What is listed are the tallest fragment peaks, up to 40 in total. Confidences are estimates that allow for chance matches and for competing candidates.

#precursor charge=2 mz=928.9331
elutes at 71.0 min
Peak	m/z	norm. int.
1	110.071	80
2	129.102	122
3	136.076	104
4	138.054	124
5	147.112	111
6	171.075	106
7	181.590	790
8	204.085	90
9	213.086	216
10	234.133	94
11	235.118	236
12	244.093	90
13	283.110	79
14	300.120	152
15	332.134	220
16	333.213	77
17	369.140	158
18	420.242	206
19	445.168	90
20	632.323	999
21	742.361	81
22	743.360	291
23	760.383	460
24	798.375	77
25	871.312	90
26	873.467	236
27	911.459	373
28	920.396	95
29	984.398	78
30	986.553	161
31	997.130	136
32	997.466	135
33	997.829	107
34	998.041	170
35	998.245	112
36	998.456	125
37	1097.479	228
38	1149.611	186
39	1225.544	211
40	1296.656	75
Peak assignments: y1 +K at 147.112, y3 +SV at 333.213, y4 +S at 420.242, y6 +PD at 632.323, y7 +Q at 760.383, y8 +I at 873.467, y9 +L at 986.553, y10 +Y at 1149.611, y11 +M[+15.9949] at 1296.656, b3 +GGE at 244.093, b8 at 871.312, b9 +L at 984.398, b10 +I at 1097.479, b11 +Q at 1225.544, y1-H2O at 129.102, y7-NH3 at 743.360, y14-H2O++ at 798.375, b9-CH4SO at 920.396, int PD at 213.086, int PDS at 300.120, immonium Y at 136.076
Proposed sequence: GGETSEM[+15.9949]YLIQPDSSVK
Confidence: almost certain, 99%
Chemical formula: C78H125N19O31S
Calculated monoisotopic mass: 1855.8510 Da
Mass error: +0.4 ppm
Explained intensity: 56%
From protein: Fibrinogen beta chain (FGB, P02675)
Neutral mass: 1855.852 Da

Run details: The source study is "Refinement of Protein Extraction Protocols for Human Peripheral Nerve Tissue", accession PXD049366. The sample derives from Homo sapiens. Sample conditions: material: sural nerve tissue, fresh frozen; extract: RIPA buffer then 8 M urea, Bullet Blender; dose: 10000 µg tissue. The protease here was trypsin. Which instrument and fragmentation? Orbitrap Eclipse and HCD.